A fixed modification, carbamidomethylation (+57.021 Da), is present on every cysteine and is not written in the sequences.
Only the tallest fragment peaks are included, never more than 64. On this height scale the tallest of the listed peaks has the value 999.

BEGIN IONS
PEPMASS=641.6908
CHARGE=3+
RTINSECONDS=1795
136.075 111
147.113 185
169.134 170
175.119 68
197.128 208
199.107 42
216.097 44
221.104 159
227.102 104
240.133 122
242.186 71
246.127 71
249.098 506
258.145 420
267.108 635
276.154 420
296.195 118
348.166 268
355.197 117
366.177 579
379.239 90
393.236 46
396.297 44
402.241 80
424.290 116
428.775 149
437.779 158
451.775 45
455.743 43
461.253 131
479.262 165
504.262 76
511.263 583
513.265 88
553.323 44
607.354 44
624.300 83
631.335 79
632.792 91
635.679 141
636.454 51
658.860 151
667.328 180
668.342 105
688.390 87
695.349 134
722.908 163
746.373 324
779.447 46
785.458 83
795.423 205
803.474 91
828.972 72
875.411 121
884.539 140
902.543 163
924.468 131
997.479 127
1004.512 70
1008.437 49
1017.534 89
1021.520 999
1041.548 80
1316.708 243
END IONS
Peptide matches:
* EHVIKPVVPEKYLDEK (confidence 0.99)
Chemical formula: C89H143N21O26
Monoisotopic mass: 1922.0513 Da
Precursor error: -0.4 ppm
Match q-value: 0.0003
Observed mass: 1922.051 Da
Residues whose order the peaks leave open: E1-H2, P6-V7, L13-D14
Annotated peaks:
immonium Y	136.075
y1	147.113
int(PV-CO)	169.134
int(PV)	197.128
int(PE-CO)	199.107
int(PE)	227.102
b4 2+	240.133
int(IK)	242.186
b2-H2O	249.098
y2-H2O	258.145
b2	267.108
y2	276.154
int(PVV)	296.195
b3-H2O	348.166
int(PEK)	355.197
b3	366.177
b7-H2O 2+	393.236
b7 2+	402.241
int(KPVV)	424.290
b8 2+	451.775
b4-H2O	461.253
b4	479.262
y4	504.262
y8 2+	511.263
b5	607.354
parent-H2O 3+	635.679
y11 2+	658.860
y5	667.328
y12 2+	722.908
int(PEKYLD)	746.373
y13 2+	779.447
b7-H2O	785.458
y6	795.423
b7	803.474
y14 2+	828.972
b8-H2O	884.539
b8	902.543
y7	924.468
y8	1021.520
y11	1316.708

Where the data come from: Peptides were generated by digestion with trypsin. Data were collected on Q Exactive HF.